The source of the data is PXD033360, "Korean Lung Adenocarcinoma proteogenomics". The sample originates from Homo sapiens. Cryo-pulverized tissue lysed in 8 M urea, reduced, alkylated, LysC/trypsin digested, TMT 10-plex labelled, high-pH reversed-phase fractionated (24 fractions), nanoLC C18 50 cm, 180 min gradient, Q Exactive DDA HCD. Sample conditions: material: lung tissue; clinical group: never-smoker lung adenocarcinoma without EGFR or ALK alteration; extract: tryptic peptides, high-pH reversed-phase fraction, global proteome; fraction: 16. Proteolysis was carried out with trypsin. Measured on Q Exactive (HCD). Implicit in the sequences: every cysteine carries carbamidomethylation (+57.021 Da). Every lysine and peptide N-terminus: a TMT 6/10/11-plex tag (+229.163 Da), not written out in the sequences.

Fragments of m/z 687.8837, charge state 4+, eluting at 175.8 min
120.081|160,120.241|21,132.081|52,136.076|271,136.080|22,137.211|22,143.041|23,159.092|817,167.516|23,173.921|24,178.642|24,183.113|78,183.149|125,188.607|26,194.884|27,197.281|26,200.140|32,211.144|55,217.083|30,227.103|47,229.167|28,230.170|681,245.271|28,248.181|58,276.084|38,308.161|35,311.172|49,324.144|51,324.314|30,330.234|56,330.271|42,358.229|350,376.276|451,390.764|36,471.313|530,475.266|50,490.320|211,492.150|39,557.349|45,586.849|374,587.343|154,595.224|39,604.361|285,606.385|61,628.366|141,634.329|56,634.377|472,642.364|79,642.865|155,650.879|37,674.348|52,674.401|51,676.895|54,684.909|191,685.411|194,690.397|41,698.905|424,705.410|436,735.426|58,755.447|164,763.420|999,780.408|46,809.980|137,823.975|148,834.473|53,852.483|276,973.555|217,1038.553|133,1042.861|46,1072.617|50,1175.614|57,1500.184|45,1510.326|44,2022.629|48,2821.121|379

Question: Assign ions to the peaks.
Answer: 376.28 (y1 +K); 490.32 (y2 +N); 604.36 (y3 +N); 705.41 (y4 +T); 852.48 (y5 +F); 1038.55 (y6 +W); 1175.61 (y7 +H); 358.23 (b1 +Q); 471.31 (b2 +L); 634.38 (b3 +Y); 763.42 (b4 +E); 973.56 (b6 +PL); 1072.62 (b7 +V); 834.47 (y5-H2O); 330.23 (a1); 606.39 (a3); 735.43 (a4); 183.15 (int. PL-CO); 211.14 (int. PL); 227.10 (int. EP); 324.14 (int. HW); 120.08 (imm(F)); 136.08 (imm(Y)); 159.09 (imm(W)); 230.17 (tag ion)

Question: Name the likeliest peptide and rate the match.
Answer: QLYEPLVM[+15.9949]QLIHWFTNNK
ID confidence: 0.90

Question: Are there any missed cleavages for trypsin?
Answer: The peptide contains none.

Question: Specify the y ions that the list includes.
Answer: y1, y2, y3, y4, y5, y6 and y7.

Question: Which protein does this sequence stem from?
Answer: DNA-dependent protein kinase catalytic subunit (PRKDC, P78527), residues 982 to 999.